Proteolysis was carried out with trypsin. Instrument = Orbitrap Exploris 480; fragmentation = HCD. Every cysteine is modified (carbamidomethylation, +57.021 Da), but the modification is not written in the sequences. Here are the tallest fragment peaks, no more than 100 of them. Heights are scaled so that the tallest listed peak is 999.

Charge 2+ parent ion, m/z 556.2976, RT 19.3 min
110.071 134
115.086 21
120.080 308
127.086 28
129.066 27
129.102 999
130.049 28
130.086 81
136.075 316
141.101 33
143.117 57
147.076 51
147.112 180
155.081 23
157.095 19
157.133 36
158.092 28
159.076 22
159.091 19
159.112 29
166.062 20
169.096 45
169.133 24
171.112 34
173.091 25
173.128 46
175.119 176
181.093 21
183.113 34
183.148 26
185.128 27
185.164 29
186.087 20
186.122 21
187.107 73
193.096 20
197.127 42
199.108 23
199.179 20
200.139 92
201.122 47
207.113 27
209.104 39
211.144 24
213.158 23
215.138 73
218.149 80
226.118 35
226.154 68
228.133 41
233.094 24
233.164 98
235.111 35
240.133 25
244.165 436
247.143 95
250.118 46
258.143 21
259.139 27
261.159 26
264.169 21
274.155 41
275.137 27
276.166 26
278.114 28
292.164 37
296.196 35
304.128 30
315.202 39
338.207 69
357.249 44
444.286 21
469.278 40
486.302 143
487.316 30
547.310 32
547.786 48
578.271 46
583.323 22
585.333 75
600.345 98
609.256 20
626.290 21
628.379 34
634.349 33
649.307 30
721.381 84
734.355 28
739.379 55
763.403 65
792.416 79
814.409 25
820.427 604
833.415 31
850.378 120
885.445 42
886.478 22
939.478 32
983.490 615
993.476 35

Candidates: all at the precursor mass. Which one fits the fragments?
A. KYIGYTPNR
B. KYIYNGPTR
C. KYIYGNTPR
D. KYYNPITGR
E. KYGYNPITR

It is E, KYGYNPITR.

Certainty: firm
What each peak is:
ion	m/z
y1 +R	175.119
y2 +T	276.166
y4 +PI	486.302
y5 +N	600.345
y6 +Y	763.403
y7 +G	820.427
y8 +Y	983.490
b2 +KY	292.164
b5 +GYN	626.290
y1-NH3	158.092
y2-NH3	259.139
y4-NH3	469.278
y5-NH3	583.323
b2-H2O	274.155
b2-NH3	275.137
a2	264.169
parent-NH3^2+	547.786
immonium Y	136.075